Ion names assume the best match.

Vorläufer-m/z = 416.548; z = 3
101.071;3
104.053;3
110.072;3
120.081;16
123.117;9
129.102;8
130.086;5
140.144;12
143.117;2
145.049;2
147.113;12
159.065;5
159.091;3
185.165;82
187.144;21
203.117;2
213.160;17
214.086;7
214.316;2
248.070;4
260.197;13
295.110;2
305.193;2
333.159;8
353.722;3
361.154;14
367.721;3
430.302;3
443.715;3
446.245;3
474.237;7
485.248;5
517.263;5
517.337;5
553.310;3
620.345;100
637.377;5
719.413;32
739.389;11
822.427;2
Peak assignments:
y1	147.113
y4	553.310
y5	739.389
y6²⁺	443.715
y1-H2O	129.102
y1-NH3	130.086
y6-CH4SO	822.427
a2	187.144
imm M	104.053
imm F	120.081
imm W	159.091
Peptide: TIFM(+15.99)WYRSK - near certain, 99%
PTMs: oxidation on M4; Elemental formula: C59H86N14O14S; Monoisotopic mass: 1246.6169 Da; Share of listed intensity explained: 19%; Backbone bonds with an ion: 4 of 8; Source protein: 4-aminobutyrate aminotransferase, mitochondrial (Abat, P61922); Residues: 174-182; Protein's organism: Mus musculus

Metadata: Sample from Mus musculus. Recorded for this sample: strain: C57BL/10J; extract: SDS lysate, MED FASP LysC and trypsin digest. Proteolytic enzyme: trypsin. Spectra were recorded on Q Exactive HF using HCD fragmentation.